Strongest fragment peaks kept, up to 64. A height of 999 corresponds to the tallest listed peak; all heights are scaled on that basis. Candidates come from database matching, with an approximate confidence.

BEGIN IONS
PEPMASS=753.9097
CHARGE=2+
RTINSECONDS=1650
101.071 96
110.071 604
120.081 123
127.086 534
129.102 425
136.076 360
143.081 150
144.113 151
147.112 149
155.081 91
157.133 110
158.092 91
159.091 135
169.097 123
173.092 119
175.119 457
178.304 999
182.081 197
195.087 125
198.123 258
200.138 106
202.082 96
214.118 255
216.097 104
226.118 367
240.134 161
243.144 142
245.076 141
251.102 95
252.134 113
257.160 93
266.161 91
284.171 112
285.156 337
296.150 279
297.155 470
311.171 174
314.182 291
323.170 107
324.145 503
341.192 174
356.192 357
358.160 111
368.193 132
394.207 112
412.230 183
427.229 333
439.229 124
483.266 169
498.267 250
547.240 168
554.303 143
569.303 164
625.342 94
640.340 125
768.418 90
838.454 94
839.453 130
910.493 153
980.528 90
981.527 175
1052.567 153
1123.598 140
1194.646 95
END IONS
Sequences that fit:
  K[Carbamyl]AAAAAAAAAAAAAAGHK [probable]
Modified residues: carbamylation on K1 | Elemental formula: C63H107N23O20 | Calculated mass: 1505.8063 Da | Precursor error: -0.9 ppm | Bond coverage: 11 of 17 | Measured neutral mass: 1505.805 Da
Ion assignments:
110.071  Imm-H
297.155  b3-NH3
129.102  y1-H2O
226.118  b2-NH3
285.156  internal AAAA
314.182  b3
214.118  internal AAA
412.230  y4
341.192  y3
483.266  y5
144.113  a1
147.112  y1
554.303  y6
243.144  b2
368.193  b4-NH3
439.229  b5-NH3
284.171  y2
838.454  y10
625.342  y7
266.161  y2-H2O
980.528  y12

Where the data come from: This sample is of Scylla paramamosain origin. For digestion, trypsin was used. Fragmentation was carried out by HCD, with Orbitrap Fusion Lumos as the instrument.